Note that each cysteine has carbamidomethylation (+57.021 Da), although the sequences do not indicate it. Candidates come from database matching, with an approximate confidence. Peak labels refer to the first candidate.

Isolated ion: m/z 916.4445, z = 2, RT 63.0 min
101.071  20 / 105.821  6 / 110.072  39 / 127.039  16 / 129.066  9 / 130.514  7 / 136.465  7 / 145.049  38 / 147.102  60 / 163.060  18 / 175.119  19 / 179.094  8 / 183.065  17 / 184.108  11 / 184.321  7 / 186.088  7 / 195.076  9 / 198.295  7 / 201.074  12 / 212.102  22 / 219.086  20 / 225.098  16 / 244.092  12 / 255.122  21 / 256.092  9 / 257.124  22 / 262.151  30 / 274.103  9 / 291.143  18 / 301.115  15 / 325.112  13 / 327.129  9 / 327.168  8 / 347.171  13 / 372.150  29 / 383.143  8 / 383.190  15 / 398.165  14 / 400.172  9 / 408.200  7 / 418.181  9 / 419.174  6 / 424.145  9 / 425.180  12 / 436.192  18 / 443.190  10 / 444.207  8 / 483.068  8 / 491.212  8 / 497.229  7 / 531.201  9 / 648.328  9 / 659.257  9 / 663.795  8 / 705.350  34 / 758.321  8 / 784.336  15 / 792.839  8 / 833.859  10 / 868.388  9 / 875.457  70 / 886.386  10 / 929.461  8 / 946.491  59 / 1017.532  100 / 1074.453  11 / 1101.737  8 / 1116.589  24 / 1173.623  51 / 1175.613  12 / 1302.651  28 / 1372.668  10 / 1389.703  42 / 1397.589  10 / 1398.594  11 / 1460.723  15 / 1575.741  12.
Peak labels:
* 175.12 = y1
* 262.15 = y2
* 648.33 = y6
* 705.35 = y7
* 875.46 = y9
* 946.49 = y10
* 1017.53 = y11
* 1116.59 = y12
* 1173.62 = y13
* 1302.65 = y14
* 1389.70 = y15
* 1460.72 = y16
* 1575.74 = y17
* 129.07 = b2
* 257.12 = b3
* 372.15 = b4
* 443.19 = b5
* 659.26 = b7
* 886.39 = b10
* 929.46 = y10-NH3
* 1372.67 = y15-NH3
* 425.18 = b5-H2O
* 868.39 = b10-H2O
* 101.07 = a2
* 186.09 = internal GQ
* 244.09 = internal QD
* 256.09 = internal DAS-H2O
* 274.10 = internal DAS
* 301.12 = internal GQD
Sequences that fit: {"AGQDASEGVAAGLGSEAVSR": "very high, 99%"}
Mods: none | Molecular formula: C73H122N24O31 | Precursor error: +2.0 ppm | Explained intensity: 52% | Bonds covered: 14 of 19 | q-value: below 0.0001 | Precursor neutral mass: 1830.874 Da

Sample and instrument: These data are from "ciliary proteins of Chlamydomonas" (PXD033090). The analysed material came from Chlamydomonas reinhardtii. Recorded for this sample: strain: 21gr (CC-1690, mt+); genotype: wild type; material: cilia. Protein digestion was performed with trypsin. Data were collected with HCD fragmentation on Q Exactive HF.